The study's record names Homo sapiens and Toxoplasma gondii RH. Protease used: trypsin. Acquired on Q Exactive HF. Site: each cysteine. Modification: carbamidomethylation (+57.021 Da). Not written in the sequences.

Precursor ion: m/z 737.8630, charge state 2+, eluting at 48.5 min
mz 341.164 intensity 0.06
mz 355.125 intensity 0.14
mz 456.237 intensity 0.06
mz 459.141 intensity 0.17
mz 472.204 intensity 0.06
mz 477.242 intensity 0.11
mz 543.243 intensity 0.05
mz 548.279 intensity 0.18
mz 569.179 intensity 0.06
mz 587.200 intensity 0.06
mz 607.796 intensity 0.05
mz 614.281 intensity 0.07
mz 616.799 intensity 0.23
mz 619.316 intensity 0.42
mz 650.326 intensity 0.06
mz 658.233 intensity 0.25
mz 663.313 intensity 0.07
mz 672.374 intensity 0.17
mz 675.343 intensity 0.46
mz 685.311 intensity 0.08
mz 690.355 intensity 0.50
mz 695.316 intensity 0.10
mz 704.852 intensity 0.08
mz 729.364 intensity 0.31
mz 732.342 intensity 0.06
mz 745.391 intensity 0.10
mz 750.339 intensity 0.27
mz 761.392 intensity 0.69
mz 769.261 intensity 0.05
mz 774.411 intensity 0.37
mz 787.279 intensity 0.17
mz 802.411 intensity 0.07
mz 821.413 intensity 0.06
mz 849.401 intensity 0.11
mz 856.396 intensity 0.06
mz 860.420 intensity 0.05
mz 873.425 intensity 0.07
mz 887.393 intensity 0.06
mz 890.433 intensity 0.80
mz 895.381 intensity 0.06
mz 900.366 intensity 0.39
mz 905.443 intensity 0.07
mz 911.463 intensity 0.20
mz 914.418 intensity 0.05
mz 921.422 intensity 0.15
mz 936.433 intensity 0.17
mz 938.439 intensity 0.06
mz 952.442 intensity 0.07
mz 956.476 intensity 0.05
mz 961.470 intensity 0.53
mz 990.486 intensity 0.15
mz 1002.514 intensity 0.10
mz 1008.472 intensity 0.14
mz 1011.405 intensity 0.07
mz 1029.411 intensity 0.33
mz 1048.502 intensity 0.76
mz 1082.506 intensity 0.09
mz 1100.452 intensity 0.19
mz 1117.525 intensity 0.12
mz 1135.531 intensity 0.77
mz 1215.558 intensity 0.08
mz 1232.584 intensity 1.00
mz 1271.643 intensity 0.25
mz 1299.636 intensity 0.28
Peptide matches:
* LEPSSAEAAAAGGSTR (very high, 99%)
Formula: C59H99N19O25
Theoretical neutral mass: 1473.7059 Da
Explained intensity: 49%
Cleavages seen: 10 of 15
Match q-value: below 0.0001
From protein: SPRY domain-containing protein (BN1205_014840, A0A0F7UMU3)
Residues: 432-447
Neutral mass: 1473.711 Da
Order not shown by the fragments: L1-E2, G12-R16
Fragment annotation:
* 472.204 = int. PSSAE
* 477.242 = y5
* 543.243 = int. PSSAEA
* 548.279 = y6
* 607.796 = y14-H2O++
* 616.799 = y14++
* 619.316 = y7
* 690.355 = y8
* 761.392 = y9
* 890.433 = y10
* 961.470 = y11
* 1048.502 = y12
* 1117.525 = y13-H2O
* 1135.531 = y13
* 1215.558 = y14-NH3
* 1232.584 = y14